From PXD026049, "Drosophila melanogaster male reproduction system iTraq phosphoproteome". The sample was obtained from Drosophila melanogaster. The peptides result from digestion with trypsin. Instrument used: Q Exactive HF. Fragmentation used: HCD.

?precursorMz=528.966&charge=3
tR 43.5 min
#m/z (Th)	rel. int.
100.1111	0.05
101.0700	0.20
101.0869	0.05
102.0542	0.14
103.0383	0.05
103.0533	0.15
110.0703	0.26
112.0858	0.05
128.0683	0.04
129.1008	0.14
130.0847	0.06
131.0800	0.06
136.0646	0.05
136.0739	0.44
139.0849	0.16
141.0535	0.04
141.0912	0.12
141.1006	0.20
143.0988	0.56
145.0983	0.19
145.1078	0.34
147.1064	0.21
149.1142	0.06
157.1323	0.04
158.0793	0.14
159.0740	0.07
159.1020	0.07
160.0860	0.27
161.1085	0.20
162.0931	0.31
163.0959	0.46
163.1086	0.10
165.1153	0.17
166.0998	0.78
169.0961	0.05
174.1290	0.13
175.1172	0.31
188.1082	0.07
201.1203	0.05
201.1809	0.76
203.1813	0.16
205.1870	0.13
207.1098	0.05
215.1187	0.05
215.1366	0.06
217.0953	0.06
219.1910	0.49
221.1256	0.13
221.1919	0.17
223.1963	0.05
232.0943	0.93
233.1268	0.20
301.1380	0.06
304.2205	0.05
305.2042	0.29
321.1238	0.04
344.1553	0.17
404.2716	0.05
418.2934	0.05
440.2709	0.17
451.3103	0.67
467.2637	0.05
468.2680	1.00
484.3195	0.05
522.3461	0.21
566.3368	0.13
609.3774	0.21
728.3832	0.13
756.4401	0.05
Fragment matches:
m/z 451.3103: y1 +K[iTRAQ8plex]
m/z 522.3461: y2 +A
m/z 609.3774: y3 +S
m/z 756.4401: y4 +F
m/z 468.2680: b1 +[iTRAQ8plex]-Y
m/z 728.3832: b3 +PY
m/z 440.2709: a1
m/z 136.0739: imm(Y)
First choice: [iTRAQ8plex]-YPYTFSAK[iTRAQ8plex]
Confidence: 0.95
Next best: none found
Monoisotopic mass: 1583.8809 Da | Share of listed intensity explained: 21% | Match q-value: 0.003 | From protein: Reduction of Rh1, isoform A (roh, Q0E8X7) | Residues: 17-24 | Organism: Drosophila melanogaster | Observed mass: 1583.876 Da | Order not fixed by the main ion series: P2-Y3